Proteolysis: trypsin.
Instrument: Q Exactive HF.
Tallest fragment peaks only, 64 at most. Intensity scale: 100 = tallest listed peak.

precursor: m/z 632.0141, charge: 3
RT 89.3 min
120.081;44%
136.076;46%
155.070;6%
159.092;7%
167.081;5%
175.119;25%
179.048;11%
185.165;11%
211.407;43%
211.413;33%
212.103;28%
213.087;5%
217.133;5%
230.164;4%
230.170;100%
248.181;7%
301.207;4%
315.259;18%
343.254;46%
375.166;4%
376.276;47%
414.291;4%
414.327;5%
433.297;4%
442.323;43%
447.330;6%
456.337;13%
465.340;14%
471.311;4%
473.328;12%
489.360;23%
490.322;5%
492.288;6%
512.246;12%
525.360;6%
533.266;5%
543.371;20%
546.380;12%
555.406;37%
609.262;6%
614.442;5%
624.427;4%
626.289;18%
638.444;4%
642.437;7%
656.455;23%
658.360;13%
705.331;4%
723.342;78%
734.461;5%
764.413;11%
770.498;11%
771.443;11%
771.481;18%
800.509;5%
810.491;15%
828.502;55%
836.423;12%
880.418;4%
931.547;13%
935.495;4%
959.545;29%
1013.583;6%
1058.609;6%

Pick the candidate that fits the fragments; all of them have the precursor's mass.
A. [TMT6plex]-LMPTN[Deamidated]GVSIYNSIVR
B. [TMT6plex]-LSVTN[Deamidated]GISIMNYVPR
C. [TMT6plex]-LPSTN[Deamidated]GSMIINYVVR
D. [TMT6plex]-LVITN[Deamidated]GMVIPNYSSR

D
b and y ions that find a matching peak: 2 for A, 2 for B, 2 for C and 14 for D.

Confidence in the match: near certain
Labelled peaks: 136.08 (Y immonium), 175.12 (y_1+), 212.10 (internal-PN), 230.17 (tag ion), 315.26 (a_1+), 343.25 (b_1+), 375.17 (internal-PNY), 414.33 (a_2+), 442.32 (b_2+), 512.25 (y_4+), 555.41 (b_3+), 609.26 (y_5-NH3+), 626.29 (y_5+), 638.44 (b_4-H2O+), 656.46 (b_4+), 705.33 (y_6-H2O+), 723.34 (y_6+), 771.48 (b_5+), 800.51 (a_6+), 810.49 (b_6-H2O+), 828.50 (b_6+), 836.42 (y_7+), 931.55 (a_7+), 935.50 (y_8+), 959.55 (b_7+), 1058.61 (b_8+)